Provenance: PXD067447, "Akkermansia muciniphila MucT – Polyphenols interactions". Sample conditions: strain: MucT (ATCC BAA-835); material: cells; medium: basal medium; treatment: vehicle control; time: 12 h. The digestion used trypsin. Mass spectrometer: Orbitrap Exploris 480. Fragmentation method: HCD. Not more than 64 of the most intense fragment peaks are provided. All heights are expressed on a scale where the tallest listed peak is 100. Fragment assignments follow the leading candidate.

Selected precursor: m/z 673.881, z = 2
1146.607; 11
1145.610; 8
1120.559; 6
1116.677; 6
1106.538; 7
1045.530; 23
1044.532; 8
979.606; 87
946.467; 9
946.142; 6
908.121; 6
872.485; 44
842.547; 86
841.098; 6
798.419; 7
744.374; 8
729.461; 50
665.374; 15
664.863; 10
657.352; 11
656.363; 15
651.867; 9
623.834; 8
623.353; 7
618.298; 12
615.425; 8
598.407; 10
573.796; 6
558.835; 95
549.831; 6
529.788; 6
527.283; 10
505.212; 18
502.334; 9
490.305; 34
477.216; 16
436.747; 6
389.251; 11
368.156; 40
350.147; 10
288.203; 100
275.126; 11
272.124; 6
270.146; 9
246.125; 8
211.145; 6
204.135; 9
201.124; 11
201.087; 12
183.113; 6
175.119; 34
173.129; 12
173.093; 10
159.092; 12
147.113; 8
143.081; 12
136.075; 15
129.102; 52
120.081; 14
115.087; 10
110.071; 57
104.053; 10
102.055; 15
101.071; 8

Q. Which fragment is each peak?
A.
| m/z | ion |
|---|---|
| 175.119 | y1+ +R |
| 288.203 | y2+ +I |
| 389.251 | y3+ +T |
| 502.334 | y4+ +L |
| 615.425 | y5+ +L |
| 729.461 | y6+ +N |
| 842.547 | y7+ +L |
| 979.606 | y8+ +H |
| 490.305 | y8++ |
| 558.835 | y9++ +H |
| 623.353 | y10++ +E |
| 368.156 | b3+ +TEH |
| 505.212 | b4+ +H |
| 618.298 | b5+ +L |
| 549.831 | y9-H2O++ |
| 350.147 | b3-H2O+ |
| 665.374 | parent-NH3++ |
| 275.126 | int HH |
| 102.055 | Imm-E |
| 110.071 | Imm-H |

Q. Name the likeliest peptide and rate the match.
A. TEHHLNLLTIR
Certainty: 0.99

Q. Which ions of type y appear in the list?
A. y1, y2, y3, y4, y5, y6, y7, y8, y9 and y10.

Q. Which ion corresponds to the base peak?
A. m/z 288.203, ion y2+, the last 2 residues (IR), charge 1+.

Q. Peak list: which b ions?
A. b3, b4 and b5.